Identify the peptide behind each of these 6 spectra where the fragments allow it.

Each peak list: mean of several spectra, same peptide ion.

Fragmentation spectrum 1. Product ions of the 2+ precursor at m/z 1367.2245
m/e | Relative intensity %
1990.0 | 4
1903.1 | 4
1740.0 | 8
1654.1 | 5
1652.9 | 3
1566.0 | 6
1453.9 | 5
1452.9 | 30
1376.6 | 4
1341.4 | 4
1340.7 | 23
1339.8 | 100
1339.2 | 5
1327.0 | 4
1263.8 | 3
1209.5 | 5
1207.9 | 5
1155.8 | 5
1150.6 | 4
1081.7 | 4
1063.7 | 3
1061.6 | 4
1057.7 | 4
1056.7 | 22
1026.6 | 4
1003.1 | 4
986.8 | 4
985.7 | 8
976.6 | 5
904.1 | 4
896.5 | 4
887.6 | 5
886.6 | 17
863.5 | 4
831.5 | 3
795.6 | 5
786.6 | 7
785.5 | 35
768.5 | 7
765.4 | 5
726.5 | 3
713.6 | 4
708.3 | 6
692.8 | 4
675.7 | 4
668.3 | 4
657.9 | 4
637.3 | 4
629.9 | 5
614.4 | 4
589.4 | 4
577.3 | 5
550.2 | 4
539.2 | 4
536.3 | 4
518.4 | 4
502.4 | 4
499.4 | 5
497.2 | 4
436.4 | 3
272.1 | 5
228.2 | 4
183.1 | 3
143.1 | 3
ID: IAAATASSASYSSLLPSVAVTPVAQNTR (prob. 99%)
Calculated mass: 2732.4345 Da | Cleavages seen: 15 of 27
Peak annotations: a3 = 228.2; b6 = 499.4; y4 = 518.4; y5 = 589.4; b9-H2O = 726.5; y7-NH3 = 768.5; y7 = 785.5; y7 isotope = 786.6; b10 = 831.5; y8 = 886.6; y8 isotope = 887.6; b11-H2O = 976.6; y9 = 985.7; y9 isotope = 986.8; y10 = 1056.7; y10 isotope = 1057.7; b12-H2O = 1063.7; b12 = 1081.7; b13-H2O = 1150.6; y11 = 1155.8; b14-H2O = 1263.8; y13 = 1339.8; y13 isotope = 1340.7; y14 = 1452.9; y14 isotope = 1453.9; y15 = 1566.0; y16 = 1652.9; y17 = 1740.0; y18 = 1903.1; y19 = 1990.0

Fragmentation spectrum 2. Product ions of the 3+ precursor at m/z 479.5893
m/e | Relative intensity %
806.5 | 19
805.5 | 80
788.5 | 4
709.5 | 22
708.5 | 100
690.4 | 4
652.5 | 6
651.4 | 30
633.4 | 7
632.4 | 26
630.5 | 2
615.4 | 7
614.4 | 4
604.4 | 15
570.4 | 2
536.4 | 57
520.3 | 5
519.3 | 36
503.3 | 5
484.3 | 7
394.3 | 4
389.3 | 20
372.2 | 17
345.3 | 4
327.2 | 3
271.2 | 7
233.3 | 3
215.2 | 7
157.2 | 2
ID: KNEFIPGDFTLR (prob. 99%)
Calculated mass: 1435.7460 Da | Cleavages seen: 7 of 11
Peak annotations: y1-H2O = 157.2; a2 = 215.2; y2-NH3 = 271.2; b3 = 372.2; y3 = 389.3; b4 = 519.3; b4 isotope = 520.3; y4 = 536.4; a5 = 604.4; b5-H2O = 614.4; b5-NH3 = 615.4; b5 = 632.4; y5 = 651.4; y5 isotope = 652.5; y6-H2O = 690.4; y6 = 708.5; y6 isotope = 709.5; y7-NH3 = 788.5; y7 = 805.5; y7 isotope = 806.5

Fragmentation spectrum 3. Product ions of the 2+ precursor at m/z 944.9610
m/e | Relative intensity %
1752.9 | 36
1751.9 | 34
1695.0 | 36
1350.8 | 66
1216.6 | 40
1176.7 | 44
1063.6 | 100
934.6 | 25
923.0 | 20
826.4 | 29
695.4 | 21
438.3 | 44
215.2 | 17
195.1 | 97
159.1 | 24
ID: HGENTSSLAGFDIQTVGR (prob. 90%)
Calculated mass: 1887.9075 Da | Cleavages seen: 7 of 17
Peak annotations: b2 = 195.1; y2-NH3 = 215.2; b4 = 438.3; b7-H2O = 695.4; b8 = 826.4; y10 = 1063.6; y11 = 1176.7; b12 = 1216.6; y13 = 1350.8; y16 = 1695.0; y17 = 1751.9; y17 isotope = 1752.9

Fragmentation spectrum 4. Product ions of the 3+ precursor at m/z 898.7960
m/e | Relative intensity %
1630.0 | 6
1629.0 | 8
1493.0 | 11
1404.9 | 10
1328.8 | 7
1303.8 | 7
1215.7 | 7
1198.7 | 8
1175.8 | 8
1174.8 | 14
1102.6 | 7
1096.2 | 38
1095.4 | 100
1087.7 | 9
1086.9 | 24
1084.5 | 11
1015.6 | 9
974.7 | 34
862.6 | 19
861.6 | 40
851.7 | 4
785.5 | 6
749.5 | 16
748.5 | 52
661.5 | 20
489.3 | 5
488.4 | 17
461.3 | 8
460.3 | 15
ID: FSGTIPFQSTHSTESILLSSQSALR (prob. 90%)
Calculated mass: 2693.3661 Da | Cleavages seen: 10 of 24
Peak annotations: b5-H2O = 488.4; b5-H2O isotope = 489.3; y6 = 661.5; y7 = 748.5; y7 isotope = 749.5; y8 = 861.6; y8 isotope = 862.6; y9 = 974.7; y10 = 1087.7; y20++ = 1095.4; y11 = 1174.8; y11 isotope = 1175.8; y12 = 1303.8; y13 = 1404.9; y15 = 1629.0; y15 isotope = 1630.0

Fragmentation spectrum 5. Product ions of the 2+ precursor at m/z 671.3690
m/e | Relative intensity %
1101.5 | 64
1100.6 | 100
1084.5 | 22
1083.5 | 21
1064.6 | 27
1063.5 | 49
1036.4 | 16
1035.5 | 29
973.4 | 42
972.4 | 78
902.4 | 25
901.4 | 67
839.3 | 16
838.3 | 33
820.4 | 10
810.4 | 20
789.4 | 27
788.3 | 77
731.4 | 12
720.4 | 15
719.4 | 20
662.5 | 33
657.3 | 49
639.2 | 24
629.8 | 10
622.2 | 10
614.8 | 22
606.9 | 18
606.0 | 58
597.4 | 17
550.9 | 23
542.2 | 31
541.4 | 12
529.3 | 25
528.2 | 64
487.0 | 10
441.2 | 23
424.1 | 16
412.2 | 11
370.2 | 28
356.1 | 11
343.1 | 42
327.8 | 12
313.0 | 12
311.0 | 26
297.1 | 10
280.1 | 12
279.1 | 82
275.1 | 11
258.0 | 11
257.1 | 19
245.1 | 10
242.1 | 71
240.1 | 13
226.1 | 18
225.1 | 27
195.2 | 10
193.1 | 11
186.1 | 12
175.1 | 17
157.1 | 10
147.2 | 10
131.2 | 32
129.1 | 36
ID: IQQALMEGKPAR (prob. 99%)
Calculated mass: 1340.7235 Da | Cleavages seen: 9 of 11
Peak annotations: y1-H2O = 157.1; y1 = 175.1; b2-NH3 = 225.1; b2 = 242.1; y3 = 343.1; b3 = 370.2; b4-NH3 = 424.1; b4 = 441.2; y5 = 528.2; y5 isotope = 529.3; y10++ = 550.9; y11++ = 614.8; y6 = 657.3; prec-H2O++ = 662.5; y7 = 788.3; y7 isotope = 789.4; y8 = 901.4; y8 isotope = 902.4; y9 = 972.4; y9 isotope = 973.4; y10-NH3 = 1083.5; y10 = 1100.6; y10 isotope = 1101.5

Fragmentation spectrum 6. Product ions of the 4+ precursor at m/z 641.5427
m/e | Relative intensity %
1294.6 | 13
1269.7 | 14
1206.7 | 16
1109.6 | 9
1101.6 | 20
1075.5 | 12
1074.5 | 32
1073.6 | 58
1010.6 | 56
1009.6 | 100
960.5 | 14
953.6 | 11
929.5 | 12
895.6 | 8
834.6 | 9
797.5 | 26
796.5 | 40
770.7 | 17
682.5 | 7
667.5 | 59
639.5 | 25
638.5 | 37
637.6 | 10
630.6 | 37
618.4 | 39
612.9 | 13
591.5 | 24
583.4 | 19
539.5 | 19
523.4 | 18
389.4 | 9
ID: GHGATGHVDQYGNPVGGVEHGTGGM(ox)R (prob. 60%)
Peak annotations: b7 = 618.4; b10 = 960.5; y11 = 1073.6; y11 isotope = 1074.5; y13 = 1269.7; b13 = 1294.6

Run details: The sample material stems from Zea mays. Fragmentation was done with HCD. Low-resolution MS/MS; allow 0.5 m/z on fragment masses.